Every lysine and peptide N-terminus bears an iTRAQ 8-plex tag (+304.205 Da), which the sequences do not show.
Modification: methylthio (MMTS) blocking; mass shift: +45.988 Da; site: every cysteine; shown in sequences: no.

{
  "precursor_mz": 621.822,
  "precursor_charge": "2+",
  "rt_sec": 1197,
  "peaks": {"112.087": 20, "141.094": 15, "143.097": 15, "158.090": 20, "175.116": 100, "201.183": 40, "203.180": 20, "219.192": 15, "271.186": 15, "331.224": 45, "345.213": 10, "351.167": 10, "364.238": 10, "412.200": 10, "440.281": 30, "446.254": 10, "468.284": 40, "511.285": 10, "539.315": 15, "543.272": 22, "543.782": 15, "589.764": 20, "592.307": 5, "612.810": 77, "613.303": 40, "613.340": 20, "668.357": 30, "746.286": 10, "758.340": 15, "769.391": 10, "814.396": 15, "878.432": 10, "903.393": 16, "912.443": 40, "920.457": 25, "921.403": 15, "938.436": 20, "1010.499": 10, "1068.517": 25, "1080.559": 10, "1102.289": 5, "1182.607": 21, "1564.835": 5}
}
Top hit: YAEEDRR 95%
Monoisotopic mass: 1241.6307 Da | Explained intensity: 54% | Backbone bonds with an ion: 6 of 6 | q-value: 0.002 | Source protein: Stress-70 protein, mitochondrial (HSPA9, P38646) | Protein's organism: Homo sapiens
Peak annotations:
  112.087 immonium R-NH3
  158.090 y1-NH3
  175.116 y1
  331.224 y2
  440.281 a1
  446.254 y3
  468.284 b1
  539.315 b2
  612.810 precursor-H2O++
  613.303 precursor-NH3++
  668.357 b3
  758.340 y6-NH3
  912.443 b5
  1068.517 b6

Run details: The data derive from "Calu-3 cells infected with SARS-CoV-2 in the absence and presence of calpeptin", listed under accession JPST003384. Species sampled: Homo sapiens. The study examines how the proteome of the human lung adenocarcinoma cell line Calu-3 changes on SARS-CoV-2 infection. Infection was done with and without calpeptin, a cysteine protease inhibitor that acts on the viral protease Mpro and on host cathepsin L and calpain. Each sample was fractionated, apparently by cation exchange, and the fractions were analysed by LC-MS/MS. Cell lysate proteins digested and fractionated (apparently cation exchange, CEX fractions); 85 min LC gradient on a TripleTOF 5600. Experimental condition: strain: Calu-3; material: cells. The digesting enzyme was trypsin. MS/MS acquired on TripleTOF 5600.